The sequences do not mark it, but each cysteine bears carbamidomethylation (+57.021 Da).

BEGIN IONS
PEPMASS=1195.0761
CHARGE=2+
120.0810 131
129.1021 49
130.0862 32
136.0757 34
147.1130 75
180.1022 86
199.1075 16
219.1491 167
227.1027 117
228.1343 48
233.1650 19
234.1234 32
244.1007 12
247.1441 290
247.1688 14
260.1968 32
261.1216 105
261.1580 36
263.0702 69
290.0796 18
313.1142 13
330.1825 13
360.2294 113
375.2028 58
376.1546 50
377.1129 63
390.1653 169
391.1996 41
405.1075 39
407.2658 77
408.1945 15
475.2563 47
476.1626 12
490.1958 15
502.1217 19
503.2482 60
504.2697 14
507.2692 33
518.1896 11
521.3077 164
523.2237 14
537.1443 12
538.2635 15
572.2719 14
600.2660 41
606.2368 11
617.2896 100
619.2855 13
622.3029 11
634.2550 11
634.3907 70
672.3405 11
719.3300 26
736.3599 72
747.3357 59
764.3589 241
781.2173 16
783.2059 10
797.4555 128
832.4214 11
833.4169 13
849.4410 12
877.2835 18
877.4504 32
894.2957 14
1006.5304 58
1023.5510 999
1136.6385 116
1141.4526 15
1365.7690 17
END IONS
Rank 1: VFIM[+15.9949]DNCEDLIPEYLNFIK, very strong
Modified residues: oxidation on M4
Chemical formula: C109H165N23O33S2
Calculated monoisotopic mass: 2388.1382 Da
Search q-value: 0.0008
Peaks accounted for:
immonium F	120.0810
y1-H2O	129.1021
y1-NH3	130.0862
immonium Y	136.0757
y1	147.1130
int. PE-CO	199.1075
a2	219.1491
int. PE	227.1027
int. LN	228.1343
int. FI-CO	233.1650
b2	247.1441
y2	260.1968
int. FI	261.1580
int. M[+15.9949]D	263.0702
int. CE	290.0796
b3	360.2294
int. LNF	375.2028
int. IM[+15.9949]D	376.1546
int. M[+15.9949]DN	377.1129
int. PEY	390.1653
int. YLN	391.1996
int. CED	405.1075
y3	407.2658
int. FIM[+15.9949]	408.1945
int. IM[+15.9949]DN	490.1958
int. IPEY	503.2482
b4	507.2692
int. CEDL	518.1896
y4	521.3077
int. FIM[+15.9949]D	523.2237
int. M[+15.9949]DNC	537.1443
int. YLNF	538.2635
int. PEYLN	617.2896
y5	634.3907
b6-CH4SO	672.3405
int. PEYLNF	764.3589
y6	797.4555
y8-NH3	1006.5304
y8	1023.5510
y9	1136.6385

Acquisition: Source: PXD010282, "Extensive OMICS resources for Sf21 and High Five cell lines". The study covers Spodoptera frugiperda and Trichoplusia ni. Sample conditions: strain: Sf21; material: cells; extract: tryptic peptides, high pH reversed-phase prefractionated; method: MaxQuant Andromeda peak list, HCD FTMS. The sample was digested using trypsin. Note that fragments of known charge are reported as if singly charged.